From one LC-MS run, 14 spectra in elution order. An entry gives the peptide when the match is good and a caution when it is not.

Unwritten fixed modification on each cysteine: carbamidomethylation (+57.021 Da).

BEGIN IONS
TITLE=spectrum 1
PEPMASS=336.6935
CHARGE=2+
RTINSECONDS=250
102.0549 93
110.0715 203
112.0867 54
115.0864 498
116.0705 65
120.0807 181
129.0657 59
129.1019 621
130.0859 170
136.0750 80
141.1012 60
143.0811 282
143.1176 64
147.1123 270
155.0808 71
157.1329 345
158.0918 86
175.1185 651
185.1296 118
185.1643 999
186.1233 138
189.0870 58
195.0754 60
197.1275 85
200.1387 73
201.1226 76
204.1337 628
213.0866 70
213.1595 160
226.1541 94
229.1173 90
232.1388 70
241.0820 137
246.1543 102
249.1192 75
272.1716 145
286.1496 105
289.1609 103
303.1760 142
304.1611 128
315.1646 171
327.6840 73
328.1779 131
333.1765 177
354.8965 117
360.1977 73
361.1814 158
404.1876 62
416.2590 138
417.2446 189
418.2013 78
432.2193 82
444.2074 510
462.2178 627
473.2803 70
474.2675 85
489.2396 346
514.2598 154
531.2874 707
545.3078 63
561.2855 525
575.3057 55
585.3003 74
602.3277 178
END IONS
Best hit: QALAGGR, 0.80
Neutral mass: 671.372 Da
Peak identities: 112.0867 (imm R-NH3); 158.0918 (y1-NH3); 175.1185 (y1); 232.1388 (y2); 289.1609 (y3); 327.6840 (prec-H2O^2); 328.1779 (prec-NH3^2); 360.1977 (y4); 473.2803 (y5)

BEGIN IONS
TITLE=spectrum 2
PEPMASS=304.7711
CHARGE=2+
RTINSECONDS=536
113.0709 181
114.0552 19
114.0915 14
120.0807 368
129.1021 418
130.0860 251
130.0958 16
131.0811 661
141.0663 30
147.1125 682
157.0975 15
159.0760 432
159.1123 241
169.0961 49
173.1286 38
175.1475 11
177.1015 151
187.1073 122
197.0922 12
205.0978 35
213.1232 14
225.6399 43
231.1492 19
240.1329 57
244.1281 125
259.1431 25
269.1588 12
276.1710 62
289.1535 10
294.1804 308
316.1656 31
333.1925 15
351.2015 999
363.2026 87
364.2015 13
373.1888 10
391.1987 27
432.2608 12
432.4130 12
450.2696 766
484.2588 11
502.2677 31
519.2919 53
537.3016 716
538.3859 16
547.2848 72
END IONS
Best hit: no confident match
Neutral mass: 607.528 Da

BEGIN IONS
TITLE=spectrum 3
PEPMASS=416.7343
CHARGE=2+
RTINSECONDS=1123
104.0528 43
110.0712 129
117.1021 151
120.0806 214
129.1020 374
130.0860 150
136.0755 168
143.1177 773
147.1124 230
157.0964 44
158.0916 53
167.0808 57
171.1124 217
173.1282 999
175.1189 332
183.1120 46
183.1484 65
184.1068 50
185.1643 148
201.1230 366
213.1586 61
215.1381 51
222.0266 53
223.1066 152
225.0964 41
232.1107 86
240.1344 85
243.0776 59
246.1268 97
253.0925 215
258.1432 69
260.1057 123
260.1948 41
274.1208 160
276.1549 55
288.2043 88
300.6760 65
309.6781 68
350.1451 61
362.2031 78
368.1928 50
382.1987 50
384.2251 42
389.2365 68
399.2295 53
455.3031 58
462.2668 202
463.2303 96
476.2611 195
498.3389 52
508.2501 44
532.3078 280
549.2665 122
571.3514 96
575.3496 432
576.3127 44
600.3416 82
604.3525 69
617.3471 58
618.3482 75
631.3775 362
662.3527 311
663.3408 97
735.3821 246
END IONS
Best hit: AVLCIEK, 0.90
Neutral mass: 831.454 Da
Peak identities: 129.1020 (y1-H2O); 130.0860 (y1-NH3); 143.1177 (a2); 147.1124 (y1); 171.1124 (b2); 258.1432 (y2-H2O); 276.1549 (y2); 389.2365 (y3); 549.2665 (y4); 662.3527 (y5)

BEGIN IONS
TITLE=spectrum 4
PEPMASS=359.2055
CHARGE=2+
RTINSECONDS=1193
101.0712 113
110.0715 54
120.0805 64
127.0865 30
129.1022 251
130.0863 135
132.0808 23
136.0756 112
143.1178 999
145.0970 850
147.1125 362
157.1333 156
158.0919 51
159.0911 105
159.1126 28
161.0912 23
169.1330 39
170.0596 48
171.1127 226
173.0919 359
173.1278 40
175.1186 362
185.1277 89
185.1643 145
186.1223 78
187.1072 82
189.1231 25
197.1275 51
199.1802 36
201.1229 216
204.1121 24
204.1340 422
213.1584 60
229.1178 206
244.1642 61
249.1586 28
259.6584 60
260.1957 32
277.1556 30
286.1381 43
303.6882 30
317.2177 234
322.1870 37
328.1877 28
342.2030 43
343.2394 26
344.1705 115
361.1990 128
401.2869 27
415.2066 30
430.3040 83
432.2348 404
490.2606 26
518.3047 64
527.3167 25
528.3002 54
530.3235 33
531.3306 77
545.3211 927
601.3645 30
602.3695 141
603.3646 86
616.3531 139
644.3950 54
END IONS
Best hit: unknown
Neutral mass: 716.396 Da

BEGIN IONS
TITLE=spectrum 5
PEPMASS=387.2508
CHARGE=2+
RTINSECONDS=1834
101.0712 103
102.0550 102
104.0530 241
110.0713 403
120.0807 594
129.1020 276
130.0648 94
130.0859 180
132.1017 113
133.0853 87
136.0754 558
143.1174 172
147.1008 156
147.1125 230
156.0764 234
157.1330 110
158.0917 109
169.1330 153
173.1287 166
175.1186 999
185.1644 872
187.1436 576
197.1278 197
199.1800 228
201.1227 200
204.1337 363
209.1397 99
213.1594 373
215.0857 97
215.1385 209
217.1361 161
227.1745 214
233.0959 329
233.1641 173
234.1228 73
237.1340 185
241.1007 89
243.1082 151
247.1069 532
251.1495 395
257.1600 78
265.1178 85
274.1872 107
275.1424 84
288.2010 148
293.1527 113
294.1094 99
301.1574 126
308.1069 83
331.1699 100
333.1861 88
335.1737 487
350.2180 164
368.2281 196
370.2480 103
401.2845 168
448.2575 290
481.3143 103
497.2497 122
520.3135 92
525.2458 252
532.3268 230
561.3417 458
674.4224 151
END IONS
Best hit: VLILMGK, 0.95
Neutral mass: 772.487 Da
Peak identities: 104.0530 (imm M); 129.1020 (y1-H2O); 130.0859 (y1-NH3); 147.1125 (y1); 185.1644 (a2); 204.1337 (y2); 213.1594 (b2); 335.1737 (y3); 448.2575 (y4); 561.3417 (y5); 674.4224 (y6)

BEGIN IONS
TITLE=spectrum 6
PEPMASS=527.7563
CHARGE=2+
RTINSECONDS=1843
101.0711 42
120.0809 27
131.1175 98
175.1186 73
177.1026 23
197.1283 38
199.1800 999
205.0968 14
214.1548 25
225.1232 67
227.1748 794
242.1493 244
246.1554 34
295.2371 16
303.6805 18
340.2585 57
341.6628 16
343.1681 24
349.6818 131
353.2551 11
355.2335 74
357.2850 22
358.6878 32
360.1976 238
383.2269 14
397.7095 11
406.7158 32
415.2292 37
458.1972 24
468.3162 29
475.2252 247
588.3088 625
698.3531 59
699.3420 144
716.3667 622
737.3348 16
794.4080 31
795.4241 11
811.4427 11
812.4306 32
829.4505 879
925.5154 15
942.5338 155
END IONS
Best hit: unknown
Neutral mass: 1053.498 Da

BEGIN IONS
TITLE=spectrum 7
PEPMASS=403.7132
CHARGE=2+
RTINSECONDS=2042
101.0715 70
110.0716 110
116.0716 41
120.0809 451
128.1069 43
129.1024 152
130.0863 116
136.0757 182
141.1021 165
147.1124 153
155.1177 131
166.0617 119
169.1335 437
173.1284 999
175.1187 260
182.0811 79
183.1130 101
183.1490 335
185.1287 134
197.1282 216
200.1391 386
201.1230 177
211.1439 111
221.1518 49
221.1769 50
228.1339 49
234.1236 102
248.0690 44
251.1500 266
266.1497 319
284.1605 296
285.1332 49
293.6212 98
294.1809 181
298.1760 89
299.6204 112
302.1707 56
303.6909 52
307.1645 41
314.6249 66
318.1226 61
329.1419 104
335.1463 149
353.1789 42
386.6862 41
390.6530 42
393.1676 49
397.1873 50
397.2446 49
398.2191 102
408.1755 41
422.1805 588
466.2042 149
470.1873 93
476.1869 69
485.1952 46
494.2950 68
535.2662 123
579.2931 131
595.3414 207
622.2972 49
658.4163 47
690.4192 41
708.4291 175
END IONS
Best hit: not identified
Neutral mass: 805.412 Da

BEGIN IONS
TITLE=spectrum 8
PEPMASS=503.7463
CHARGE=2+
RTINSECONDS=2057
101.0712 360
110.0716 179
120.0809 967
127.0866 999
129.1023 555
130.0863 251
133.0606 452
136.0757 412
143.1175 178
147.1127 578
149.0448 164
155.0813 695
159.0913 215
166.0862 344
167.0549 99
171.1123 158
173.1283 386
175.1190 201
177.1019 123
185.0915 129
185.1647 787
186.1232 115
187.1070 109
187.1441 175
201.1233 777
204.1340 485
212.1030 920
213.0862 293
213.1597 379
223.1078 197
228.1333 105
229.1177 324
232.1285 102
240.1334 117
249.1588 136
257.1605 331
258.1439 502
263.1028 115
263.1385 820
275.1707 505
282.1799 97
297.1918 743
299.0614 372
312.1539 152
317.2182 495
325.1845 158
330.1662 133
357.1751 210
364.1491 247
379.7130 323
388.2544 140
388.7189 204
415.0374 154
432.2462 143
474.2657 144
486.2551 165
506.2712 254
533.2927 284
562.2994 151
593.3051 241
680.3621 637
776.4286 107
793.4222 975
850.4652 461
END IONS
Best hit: not identified
Neutral mass: 1005.478 Da
Some peaks fit a peptide that may have been co-isolated: GPGLFTDIGK [z=2] - 147.1127 (y1); 155.0813 (b2); 204.1340 (y2); 212.1030 (b3); 317.2182 (y3); 325.1845 (b4); 432.2462 (y4); 533.2927 (y5); 680.3621 (y6); 850.4652 (y8)

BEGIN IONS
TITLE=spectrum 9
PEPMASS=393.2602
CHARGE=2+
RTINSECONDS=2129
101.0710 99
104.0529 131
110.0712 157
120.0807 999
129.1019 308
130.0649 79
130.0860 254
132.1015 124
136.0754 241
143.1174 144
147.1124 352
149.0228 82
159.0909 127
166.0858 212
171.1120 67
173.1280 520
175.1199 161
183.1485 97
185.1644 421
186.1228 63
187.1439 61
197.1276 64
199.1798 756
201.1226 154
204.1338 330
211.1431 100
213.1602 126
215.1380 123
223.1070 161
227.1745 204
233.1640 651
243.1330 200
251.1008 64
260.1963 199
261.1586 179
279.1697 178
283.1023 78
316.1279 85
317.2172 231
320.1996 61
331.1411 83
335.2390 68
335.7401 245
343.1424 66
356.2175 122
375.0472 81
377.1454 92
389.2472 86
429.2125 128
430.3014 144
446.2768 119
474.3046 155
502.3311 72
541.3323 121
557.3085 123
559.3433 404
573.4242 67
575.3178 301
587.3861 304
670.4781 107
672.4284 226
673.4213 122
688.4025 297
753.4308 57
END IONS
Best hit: not identified
Neutral mass: 784.506 Da

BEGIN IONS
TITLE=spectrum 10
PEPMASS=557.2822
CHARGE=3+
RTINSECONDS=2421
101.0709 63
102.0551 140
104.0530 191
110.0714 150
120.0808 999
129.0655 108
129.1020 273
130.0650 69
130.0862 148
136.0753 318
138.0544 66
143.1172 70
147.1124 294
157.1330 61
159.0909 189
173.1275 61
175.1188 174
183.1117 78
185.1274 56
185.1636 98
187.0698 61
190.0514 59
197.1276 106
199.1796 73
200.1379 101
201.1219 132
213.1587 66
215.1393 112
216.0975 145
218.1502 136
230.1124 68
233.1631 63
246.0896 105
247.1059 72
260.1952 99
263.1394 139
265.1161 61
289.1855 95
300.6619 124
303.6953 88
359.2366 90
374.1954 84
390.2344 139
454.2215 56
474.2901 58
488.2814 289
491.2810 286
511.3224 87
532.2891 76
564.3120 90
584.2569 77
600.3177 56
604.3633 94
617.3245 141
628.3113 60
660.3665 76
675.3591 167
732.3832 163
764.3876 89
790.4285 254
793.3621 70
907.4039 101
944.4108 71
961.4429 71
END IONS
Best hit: no peptide assigned
Neutral mass: 1668.825 Da

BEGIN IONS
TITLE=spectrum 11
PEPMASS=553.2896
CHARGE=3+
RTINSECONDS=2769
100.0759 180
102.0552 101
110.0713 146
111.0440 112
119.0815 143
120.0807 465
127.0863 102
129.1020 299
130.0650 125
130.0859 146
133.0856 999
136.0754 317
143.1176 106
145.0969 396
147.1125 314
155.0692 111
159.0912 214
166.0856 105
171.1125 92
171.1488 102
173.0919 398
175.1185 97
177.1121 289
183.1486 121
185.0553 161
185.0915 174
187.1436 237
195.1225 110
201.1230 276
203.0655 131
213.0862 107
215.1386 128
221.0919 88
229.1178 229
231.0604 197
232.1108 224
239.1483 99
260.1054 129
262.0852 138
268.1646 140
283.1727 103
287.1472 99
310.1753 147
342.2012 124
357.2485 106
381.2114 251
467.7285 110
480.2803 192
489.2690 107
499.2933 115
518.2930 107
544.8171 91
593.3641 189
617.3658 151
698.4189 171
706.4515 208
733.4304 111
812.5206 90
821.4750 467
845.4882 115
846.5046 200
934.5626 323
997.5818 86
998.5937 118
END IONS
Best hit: DPEGYVPIHVVASFK, 0.55
Neutral mass: 1656.847 Da
Peak identities: 102.0552 (imm E); 110.0713 (imm H); 120.0807 (imm F); 129.1020 (y1-H2O); 130.0859 (y1-NH3); 136.0754 (imm Y); 147.1125 (y1); 185.0915 (a2); 213.0862 (b2); 381.2114 (y3); 499.2933 (y9^2); 997.5818 (y9)
Probably co-isolated: ATLDLLVAYK [z=2] - 173.0919 (b2); 310.1753 (y2); 480.2803 (y4); 593.3641 (y5); 706.4515 (y6); 821.4750 (y7); 934.5626 (y8)

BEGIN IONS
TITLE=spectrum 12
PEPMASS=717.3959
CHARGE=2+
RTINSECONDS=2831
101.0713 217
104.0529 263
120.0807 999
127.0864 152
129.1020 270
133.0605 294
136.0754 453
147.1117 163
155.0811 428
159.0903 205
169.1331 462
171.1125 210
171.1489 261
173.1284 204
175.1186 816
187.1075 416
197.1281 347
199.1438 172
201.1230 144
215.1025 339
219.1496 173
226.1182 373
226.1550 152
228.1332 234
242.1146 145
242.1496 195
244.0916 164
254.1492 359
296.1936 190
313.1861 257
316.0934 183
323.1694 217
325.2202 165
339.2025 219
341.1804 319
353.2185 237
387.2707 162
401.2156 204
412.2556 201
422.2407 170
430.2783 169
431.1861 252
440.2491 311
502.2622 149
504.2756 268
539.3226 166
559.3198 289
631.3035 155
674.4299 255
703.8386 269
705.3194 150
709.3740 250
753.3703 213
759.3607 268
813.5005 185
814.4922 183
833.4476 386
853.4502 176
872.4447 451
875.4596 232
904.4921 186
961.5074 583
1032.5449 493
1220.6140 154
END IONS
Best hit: not identified
Neutral mass: 1432.777 Da

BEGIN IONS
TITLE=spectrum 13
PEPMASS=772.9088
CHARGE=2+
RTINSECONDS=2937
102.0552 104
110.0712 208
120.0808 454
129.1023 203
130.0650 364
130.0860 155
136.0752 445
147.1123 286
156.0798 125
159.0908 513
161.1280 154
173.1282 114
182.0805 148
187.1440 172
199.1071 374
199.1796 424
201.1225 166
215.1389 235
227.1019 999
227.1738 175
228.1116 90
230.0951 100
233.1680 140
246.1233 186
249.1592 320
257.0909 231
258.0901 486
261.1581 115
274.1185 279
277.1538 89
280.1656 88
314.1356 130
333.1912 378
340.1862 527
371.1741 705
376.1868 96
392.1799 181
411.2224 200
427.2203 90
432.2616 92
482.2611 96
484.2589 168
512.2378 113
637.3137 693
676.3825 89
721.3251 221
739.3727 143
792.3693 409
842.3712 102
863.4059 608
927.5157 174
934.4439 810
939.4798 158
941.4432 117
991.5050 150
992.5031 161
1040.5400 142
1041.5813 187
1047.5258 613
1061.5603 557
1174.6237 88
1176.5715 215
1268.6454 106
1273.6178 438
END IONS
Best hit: YIDLTSIYINSSR, 0.55; alternatively PCIIPLEGGVASGFK, 0.15
More than one peptide fits the precursor and some of the fragments.
Neutral mass: 1543.803 Da
Peak identities, taking the likeliest candidate: 136.0752 (imm Y); 249.1592 (a2); 277.1538 (b2); 392.1799 (b3); 739.3727 (y6); 939.4798 (y8); 1040.5400 (y9); 1268.6454 (y11)
Probably co-isolated: WSPELAAACEVWK [z=2] - 147.1123 (y1); 274.1185 (b2); 333.1912 (y2); 432.2616 (y3); 792.3693 (y6); 863.4059 (y7); 934.4439 (y8); 1047.5258 (y9); 1176.5715 (y10); 1273.6178 (y11)

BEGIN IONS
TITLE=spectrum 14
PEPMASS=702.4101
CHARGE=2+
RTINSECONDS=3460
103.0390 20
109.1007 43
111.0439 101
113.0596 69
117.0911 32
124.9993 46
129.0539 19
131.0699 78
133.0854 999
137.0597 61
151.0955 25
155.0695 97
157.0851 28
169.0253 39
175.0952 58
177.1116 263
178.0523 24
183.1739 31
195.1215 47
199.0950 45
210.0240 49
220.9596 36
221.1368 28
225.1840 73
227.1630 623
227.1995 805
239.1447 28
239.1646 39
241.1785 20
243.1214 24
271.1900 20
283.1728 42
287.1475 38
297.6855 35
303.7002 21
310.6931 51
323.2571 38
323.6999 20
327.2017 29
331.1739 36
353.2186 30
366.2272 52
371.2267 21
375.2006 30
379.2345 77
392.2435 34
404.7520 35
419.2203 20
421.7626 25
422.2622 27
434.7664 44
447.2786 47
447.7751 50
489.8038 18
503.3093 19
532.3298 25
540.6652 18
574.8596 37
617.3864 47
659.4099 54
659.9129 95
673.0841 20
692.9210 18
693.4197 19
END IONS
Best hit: unidentified
Neutral mass: 1402.806 Da

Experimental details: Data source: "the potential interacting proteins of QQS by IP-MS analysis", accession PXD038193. The sample under study is from Arabidopsis thaliana. The study looks for proteins that interact with QQS in Arabidopsis anthers at flower stages 12-15. Anthers from plants overexpressing tagged QQS (35S:QQS-Flag or 35S:QQS-GFP) and from wild type were immunoprecipitated with anti-FLAG or anti-GFP and analysed by MS. Wild type serves as the background control for each tag. Recorded for this sample: material: anthers; time: flower stage 12-15; genotype: QQS overexpression (35S:QQS-Flag); extract: anti-FLAG immunoprecipitation. The proteins had been digested by trypsin. Precursors were fragmented using HCD; instrument: LTQ.